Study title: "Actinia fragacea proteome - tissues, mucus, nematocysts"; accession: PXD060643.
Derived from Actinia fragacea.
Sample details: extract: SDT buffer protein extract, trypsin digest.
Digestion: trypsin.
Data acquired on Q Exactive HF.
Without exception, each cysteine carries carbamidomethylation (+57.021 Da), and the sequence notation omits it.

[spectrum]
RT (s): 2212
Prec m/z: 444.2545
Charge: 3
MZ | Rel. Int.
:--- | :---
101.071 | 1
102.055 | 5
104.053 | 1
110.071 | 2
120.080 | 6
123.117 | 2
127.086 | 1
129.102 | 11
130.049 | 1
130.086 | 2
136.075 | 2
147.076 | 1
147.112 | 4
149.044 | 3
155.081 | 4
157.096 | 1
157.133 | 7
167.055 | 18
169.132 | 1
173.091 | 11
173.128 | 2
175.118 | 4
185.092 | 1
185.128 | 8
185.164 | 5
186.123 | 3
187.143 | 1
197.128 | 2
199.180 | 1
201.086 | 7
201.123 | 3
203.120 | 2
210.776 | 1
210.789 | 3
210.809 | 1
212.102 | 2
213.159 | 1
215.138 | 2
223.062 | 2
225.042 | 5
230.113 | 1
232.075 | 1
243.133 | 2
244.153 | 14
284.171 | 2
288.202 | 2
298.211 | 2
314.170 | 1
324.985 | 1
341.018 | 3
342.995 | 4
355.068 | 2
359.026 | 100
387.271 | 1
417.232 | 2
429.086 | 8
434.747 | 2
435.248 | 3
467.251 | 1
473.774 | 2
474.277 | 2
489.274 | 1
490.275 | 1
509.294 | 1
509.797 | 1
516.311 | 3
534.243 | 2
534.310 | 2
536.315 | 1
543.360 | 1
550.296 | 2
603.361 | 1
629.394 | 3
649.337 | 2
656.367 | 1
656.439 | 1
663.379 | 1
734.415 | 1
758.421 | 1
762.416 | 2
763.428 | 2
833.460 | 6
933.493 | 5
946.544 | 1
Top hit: AELALALDHLHK - good, 90%
Theoretical neutral mass: 1329.7405 Da
Precursor mass error: +0.9 ppm
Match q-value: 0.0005
Protein: Ribosomal protein S6 kinase (LOC116305820, A0A6P8IWA5)
Location: 167-178
Order not shown by the fragments: A1-E2, H9-L10
Assigned peaks:
- y1-H2O, 129.102
- a2, 173.091
- b2, 201.086
- y7, 833.460
- imm E, 102.055
- y1, 147.112
- y1-NH3, 130.086
- imm H, 110.071
- y7 2+, 417.232
- y5, 649.337
- y6, 762.416
- y4, 534.310
- y8 2+, 473.774
- y2, 284.171
- b3, 314.170
- y8, 946.544
- y9 2+ 13C, 509.797
- y9 2+, 509.294